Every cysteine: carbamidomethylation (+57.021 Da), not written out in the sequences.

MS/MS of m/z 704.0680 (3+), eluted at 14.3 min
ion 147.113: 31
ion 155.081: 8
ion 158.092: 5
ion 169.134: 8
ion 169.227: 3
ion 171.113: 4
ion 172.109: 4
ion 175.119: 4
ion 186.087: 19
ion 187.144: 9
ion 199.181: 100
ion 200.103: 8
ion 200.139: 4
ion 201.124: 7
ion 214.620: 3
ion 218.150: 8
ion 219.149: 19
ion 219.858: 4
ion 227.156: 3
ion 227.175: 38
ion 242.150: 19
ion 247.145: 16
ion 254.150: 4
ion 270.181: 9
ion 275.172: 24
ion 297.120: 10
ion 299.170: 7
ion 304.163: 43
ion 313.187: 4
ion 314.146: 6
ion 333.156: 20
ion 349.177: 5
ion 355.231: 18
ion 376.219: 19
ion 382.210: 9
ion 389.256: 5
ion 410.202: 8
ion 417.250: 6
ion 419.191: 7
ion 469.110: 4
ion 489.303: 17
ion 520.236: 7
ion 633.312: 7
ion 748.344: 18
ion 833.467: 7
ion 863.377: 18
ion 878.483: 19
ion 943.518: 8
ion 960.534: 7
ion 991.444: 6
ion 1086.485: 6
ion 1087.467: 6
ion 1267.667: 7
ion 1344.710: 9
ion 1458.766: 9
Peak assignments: 147.113 [y1 +K], 218.150 [y2 +A], 275.172 [y3 +G], 376.219 [y4 +T], 489.303 [y5 +I], 1344.710 [y12], 878.483 [y16(2+)], 227.175 [b2 +IL], 355.231 [b3 +Q], 200.139 [y2-H2O], 201.124 [y2-NH3], 199.181 [a2], 158.092 [int AN-CO], 172.109 [int QA-CO], 186.087 [int AN], 200.103 [int QA], 242.150 [int LQ], 299.170 [int ANI], 313.187 [int LQA], 314.146 [int QAN]
Call: ILQANIIDNDRILEITGAK - fairly confident, 90%
PTMs: none
Calculated monoisotopic mass: 2109.1794 Da
Precursor mass error: +1.3 ppm
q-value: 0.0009
Order not shown by the fragments: A4-I7, D8-E14

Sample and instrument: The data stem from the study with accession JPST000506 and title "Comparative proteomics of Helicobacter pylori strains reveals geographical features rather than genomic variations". The sample: organism: Helicobacter pylori. The peptides come from proteins digested with trypsin.